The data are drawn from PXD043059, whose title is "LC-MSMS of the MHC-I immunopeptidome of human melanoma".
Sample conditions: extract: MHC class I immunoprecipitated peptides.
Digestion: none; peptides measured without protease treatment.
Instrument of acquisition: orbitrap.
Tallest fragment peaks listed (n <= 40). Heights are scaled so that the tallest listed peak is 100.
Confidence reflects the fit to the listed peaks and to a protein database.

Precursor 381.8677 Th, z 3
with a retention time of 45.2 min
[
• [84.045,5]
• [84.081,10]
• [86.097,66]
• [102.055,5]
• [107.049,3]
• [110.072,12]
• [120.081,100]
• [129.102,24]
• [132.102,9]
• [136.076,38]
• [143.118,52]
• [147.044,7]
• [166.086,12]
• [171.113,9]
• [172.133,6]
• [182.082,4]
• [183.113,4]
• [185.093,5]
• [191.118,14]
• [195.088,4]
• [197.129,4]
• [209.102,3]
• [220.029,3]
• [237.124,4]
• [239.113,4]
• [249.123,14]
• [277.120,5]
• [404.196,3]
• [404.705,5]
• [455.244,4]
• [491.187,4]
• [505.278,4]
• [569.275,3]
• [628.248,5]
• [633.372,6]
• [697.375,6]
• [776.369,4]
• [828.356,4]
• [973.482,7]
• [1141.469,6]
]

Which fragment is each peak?
166.09 y1 +F, 237.12 y2 +A, 183.11 y3^2 +K, 569.28 y5 +GM(ox), 697.38 y6 +K, 973.48 y8 +FE, 171.11 b2 +AV, 505.28 y5-64, 633.37 y6-64, 404.71 y7-18^2, 143.12 a2, 249.12 internal FE-28, 277.12 internal FE, 404.20 internal GM(ox)KA, 84.05 immonium E-18, 84.08 immonium K-17, 102.06 immonium E, 120.08 immonium F

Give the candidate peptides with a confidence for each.
AVFEKGM(ox)KAF
Posterior probability: 0.99

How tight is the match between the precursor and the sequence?
m/z calculated: 381.8671. Resulting error: +1.6 ppm.